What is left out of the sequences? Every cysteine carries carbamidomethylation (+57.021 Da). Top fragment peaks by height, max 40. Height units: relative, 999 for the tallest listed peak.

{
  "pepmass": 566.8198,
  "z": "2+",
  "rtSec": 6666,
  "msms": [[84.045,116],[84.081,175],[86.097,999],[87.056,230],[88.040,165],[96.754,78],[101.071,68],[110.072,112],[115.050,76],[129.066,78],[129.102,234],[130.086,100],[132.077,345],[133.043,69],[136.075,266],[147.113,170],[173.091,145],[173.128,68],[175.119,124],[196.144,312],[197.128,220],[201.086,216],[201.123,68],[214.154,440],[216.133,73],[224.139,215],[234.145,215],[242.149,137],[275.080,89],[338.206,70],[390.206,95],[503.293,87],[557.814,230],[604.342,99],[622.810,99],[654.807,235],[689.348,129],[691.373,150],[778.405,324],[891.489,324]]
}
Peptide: QILSSTLTNR
Confidence in the match: 0.99
Mods: none; Elemental formula: C47H85N15O17; Error: +0.2 ppm; Cleavages seen: 7 of 9; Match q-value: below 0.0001; Order taken from the database: Q1-I2, T8-N9
Marked peaks:
y1: 175.119
y3: 390.206
y4: 503.293
y5: 604.342
y6: 691.373
y7: 778.405
y8: 891.489
b2: 242.149
b2-18: 224.139
b3-17: 338.206
a1: 101.071
a2: 214.154
prec-18^2: 557.814
internal LS-28: 173.128
internal LS: 201.123
imm Q-17: 84.045
imm L/I: 86.097
imm N: 87.056

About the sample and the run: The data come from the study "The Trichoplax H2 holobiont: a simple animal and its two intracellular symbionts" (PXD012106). organism=Trichoplax sp. H2. Sample conditions: material: whole animals. The protein sample was treated with trypsin for digestion. Mass spectrometer Q Exactive, fragmentation HCD.